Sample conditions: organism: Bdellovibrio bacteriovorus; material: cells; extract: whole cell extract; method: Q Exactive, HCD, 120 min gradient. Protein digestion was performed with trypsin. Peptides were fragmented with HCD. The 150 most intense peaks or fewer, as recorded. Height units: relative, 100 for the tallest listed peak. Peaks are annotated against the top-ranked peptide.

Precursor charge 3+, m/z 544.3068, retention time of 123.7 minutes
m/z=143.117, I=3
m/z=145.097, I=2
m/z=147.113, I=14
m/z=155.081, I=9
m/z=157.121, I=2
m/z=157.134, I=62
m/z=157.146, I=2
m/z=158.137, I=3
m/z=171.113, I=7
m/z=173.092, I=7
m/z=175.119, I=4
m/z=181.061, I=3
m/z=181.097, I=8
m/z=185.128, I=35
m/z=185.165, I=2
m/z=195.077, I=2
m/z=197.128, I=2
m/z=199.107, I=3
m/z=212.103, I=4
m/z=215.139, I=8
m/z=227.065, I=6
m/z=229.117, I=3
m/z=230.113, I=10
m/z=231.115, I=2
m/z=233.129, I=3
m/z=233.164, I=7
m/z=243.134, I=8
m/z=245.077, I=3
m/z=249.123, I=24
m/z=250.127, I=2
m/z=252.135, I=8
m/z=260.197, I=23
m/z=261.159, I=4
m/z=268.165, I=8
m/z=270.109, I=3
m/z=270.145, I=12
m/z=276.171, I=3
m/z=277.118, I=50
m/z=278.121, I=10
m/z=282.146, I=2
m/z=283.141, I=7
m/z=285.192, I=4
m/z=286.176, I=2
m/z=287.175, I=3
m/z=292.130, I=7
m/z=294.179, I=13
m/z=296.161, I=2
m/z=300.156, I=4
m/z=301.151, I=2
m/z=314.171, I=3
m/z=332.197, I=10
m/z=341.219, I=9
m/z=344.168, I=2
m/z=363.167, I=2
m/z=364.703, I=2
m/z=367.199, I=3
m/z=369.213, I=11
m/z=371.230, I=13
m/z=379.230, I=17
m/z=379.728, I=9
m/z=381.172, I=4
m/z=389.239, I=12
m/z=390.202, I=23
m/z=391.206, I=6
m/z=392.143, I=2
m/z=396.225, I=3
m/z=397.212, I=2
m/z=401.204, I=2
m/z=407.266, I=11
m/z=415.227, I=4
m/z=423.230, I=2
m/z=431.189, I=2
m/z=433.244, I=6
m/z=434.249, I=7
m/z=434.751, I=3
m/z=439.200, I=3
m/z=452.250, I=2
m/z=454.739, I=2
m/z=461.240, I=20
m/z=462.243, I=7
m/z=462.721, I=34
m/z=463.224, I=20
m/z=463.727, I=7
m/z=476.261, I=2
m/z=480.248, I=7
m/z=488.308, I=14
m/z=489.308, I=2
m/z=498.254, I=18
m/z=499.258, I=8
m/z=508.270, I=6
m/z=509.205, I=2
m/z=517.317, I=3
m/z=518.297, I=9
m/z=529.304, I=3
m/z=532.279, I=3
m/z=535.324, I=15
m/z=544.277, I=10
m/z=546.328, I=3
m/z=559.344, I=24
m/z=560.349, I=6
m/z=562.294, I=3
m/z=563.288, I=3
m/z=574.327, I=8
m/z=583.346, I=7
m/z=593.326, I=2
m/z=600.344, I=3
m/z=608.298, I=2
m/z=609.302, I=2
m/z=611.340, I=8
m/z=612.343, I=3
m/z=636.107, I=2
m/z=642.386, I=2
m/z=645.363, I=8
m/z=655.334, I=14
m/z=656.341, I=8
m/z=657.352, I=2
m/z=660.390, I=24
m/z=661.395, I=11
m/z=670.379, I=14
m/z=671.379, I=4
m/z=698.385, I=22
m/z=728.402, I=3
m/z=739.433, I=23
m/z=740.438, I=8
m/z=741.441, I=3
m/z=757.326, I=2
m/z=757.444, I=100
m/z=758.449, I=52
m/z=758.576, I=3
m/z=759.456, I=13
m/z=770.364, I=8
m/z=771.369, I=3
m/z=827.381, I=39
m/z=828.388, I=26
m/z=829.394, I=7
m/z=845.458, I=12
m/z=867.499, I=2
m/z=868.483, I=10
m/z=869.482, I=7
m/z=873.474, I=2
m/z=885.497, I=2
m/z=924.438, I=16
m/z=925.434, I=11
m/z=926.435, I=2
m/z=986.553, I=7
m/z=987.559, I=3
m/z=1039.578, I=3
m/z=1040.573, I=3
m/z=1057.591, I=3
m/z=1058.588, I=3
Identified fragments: 143.117 is internal AV-CO, 145.097 is internal AT-CO, 147.113 is y1+, 155.081 is internal AT-H2O, 157.134 is a2+, 158.137 is a2+ M+1, 171.113 is internal AV, 173.092 is internal AT, 181.097 is internal PT-H2O, 185.128 is b2+, 199.107 is internal PT, 212.103 is internal TQ-H2O, 215.139 is internal EL-CO, 229.117 is internal VE, 230.113 is internal TQ, 231.115 is internal TQ M+1, 233.164 is internal LF-CO, 243.134 is internal EL, 249.123 is internal FE-CO, 250.127 is internal FE-CO M+1, 252.135 is internal PTA-H2O, 260.197 is y2+, 261.159 is internal LF, 268.165 is internal LAT-H2O, 270.145 is internal PTA, 277.118 is internal FE, 278.121 is internal FE M+1, 282.146 is internal AVE-H2O, 283.141 is internal ATQ-H2O, 286.176 is internal LAT, 296.161 is internal ELA-H2O, 300.156 is internal AVE, 301.151 is internal ATQ, 314.171 is internal ELA, 332.197 is b3+, 369.213 is internal PTAV, 371.230 is y3-H2O+, 379.230 is y7++, 379.728 is y7++ M+1, 389.239 is y3+, 390.202 is internal LFE, 391.206 is internal LFE M+1, 401.204 is internal TAVE, 433.244 is a4+, 434.249 is y8-H2O++, 434.751 is y8-H2O++ M+1, 461.240 is b4+, 462.243 is b4+ M+1, 488.308 is y4+, 489.308 is y4+ M+1, 498.254 is internal PTAVE, 499.258 is internal PTAVE M+1, 529.304 is y10++, 546.328 is a5+, 559.344 is y5+, 560.349 is y5+ M+1, 574.327 is b5+, 611.340 is internal PTAVEL, 612.343 is internal PTAVEL M+1, 642.386 is y6-H2O+, 645.363 is b6+, 660.390 is y6+, 661.395 is y6+ M+1, 728.402 is b7-H2O+, 739.433 is y7-H2O+, 740.438 is y7-H2O+ M+1, 741.441 is y7-H2O+ M+2, 757.444 is y7+, 758.449 is y7+ M+1, 759.456 is y7+ M+2, 867.499 is y8-H2O+, 868.483 is y8-NH3+, 869.482 is y8-NH3+ M+1, 885.497 is y8+, 986.553 is y9+, 987.559 is y9+ M+1, 1039.578 is y10-H2O+, 1040.573 is y10-NH3+, 1057.591 is y10+, 1058.588 is y10+ M+1
Peptide: ALFELATQPTAVELK (prob. 99%)
Formula: C75H123N17O23 | Precursor error: +0.5 ppm | Matched intensity: 66% | Cleavages seen: 13 of 14 | Source protein: PpiC domain-containing protein (B9G79_06975, A0A1Z3N774) | Organism: Bdellovibrio bacteriovorus | Measured neutral mass: 1629.899 Da
Likely interfering peptide: YPGDFFWR (2+), giving 175.119 is y1+, 508.270 is y3+, 655.334 is y4+, 770.364 is y5+, 827.381 is y6+, 924.438 is y7+